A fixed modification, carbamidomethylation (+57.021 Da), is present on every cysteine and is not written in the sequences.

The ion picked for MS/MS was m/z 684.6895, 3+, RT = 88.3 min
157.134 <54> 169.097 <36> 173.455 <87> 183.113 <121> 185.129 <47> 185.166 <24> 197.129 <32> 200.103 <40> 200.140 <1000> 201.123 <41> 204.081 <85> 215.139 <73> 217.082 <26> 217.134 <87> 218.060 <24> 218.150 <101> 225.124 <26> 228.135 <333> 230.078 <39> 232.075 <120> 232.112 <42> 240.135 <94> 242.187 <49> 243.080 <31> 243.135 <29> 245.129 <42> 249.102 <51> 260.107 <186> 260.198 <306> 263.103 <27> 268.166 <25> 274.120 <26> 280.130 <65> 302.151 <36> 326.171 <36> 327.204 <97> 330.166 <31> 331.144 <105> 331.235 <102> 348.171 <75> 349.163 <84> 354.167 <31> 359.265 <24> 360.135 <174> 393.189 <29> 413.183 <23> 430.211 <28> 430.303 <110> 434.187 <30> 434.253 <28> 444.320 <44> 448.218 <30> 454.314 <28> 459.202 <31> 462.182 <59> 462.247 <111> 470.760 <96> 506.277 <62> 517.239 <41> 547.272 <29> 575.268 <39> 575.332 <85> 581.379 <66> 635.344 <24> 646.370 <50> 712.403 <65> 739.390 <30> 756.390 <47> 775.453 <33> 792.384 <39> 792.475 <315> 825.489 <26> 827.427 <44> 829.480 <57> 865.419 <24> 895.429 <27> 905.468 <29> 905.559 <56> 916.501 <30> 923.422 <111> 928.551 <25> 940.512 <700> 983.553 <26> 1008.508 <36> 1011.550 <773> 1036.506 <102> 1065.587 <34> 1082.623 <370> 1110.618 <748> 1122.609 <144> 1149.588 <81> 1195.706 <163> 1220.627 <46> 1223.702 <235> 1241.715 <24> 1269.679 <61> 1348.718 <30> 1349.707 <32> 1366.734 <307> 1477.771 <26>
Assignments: 218.150 y2 +AK; 331.235 y3 +I; 444.320 y4 +I; 581.379 y5 +H; 792.475 y7 +PN; 905.559 y8 +L; 1065.587 y9 +C; 1122.609 y10 +G; 1269.679 y11 +F; 635.344 y11^2+; 1366.734 y12 +P; 228.135 b2 +NI; 327.204 b3 +V; 201.123 y2-NH3; 775.453 y7-NH3; 1349.707 y12-NH3; 1477.771 y13-NH3; 739.390 y13-NH3^2+; 200.140 a2; 302.151 int PFG; 331.144 int VCA; 349.163 int PNH; 360.135 int CAQ; 430.211 int QPFG; 459.202 int VCAQ; 462.182 int PFGC; 462.247 int LPNH; 575.268 int PFGCL; 575.332 int PNHII; 646.370 int PNHIIA
Proposed sequence: NIVCAQPFGCLPNHIIAK
ID confidence: 99%
Cleavages seen: 12 of 17; Protein's organism: Fusobacterium nucleatum; Order not shown by the fragments: N1-I2, C4-Q6, P12-N13, A17-K18

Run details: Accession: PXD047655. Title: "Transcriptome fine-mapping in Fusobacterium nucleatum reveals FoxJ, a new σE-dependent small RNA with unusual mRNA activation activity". Sampled organism(s): Fusobacterium nucleatum subsp. nucleatum ATCC 23726. The study maps transcript 5' and 3' ends in Fusobacterium nucleatum and characterises FoxJ, a sigma E-dependent small RNA. Proteomics compared cells overexpressing FoxJ from a plasmid with empty-plasmid controls, by analysis of an excised SDS gel band and by label-free total proteome analysis. The sample: strain: ATCC 23726; material: cells; genome: NZ_CP028109.1. The protease here was trypsin. Data were collected with HCD fragmentation on Orbitrap Fusion.